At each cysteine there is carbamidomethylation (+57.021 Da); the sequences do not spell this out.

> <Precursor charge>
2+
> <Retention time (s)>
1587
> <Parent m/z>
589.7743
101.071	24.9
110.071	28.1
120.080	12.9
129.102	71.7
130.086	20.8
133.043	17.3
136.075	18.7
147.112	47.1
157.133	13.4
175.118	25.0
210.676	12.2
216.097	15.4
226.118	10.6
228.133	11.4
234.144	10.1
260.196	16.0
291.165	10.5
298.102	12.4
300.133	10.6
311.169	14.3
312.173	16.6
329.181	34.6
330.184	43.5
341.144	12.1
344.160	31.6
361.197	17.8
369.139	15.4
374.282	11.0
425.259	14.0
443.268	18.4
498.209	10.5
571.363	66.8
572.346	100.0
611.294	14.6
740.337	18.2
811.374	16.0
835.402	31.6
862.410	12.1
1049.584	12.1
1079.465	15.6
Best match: VGCDDVLESGK
Probability correct: 0.90
Runners-up: nothing close
Chemical formula: C47H79N13O20S
Mass error: +4.7 ppm
Matched intensity: 21%
Cleavages seen: 4 of 10
Protein: LOW QUALITY PROTEIN: A disintegrin and metalloproteinase with thrombospondin motifs 16-like (LOC116295498, A0A6P8I2Y0)
Location: 642-652
Order not fixed by the main ion series: G2-C3, D4-E8, S9-G10
Peak identities: {"147.112": "y1", "291.165": "y3", "862.410": "y8", "1079.465": "y10", "130.086": "y1-17", "129.102": "a2", "133.043": "imm(C(cam))"}

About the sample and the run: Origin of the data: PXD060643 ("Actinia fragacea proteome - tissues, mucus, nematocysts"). Sample: Actinia fragacea. Conditions of this sample: material: nematocysts; extract: SDT buffer protein extract, trypsin digest. Peptides were generated by digestion with trypsin. The measurements were made on Q Exactive HF.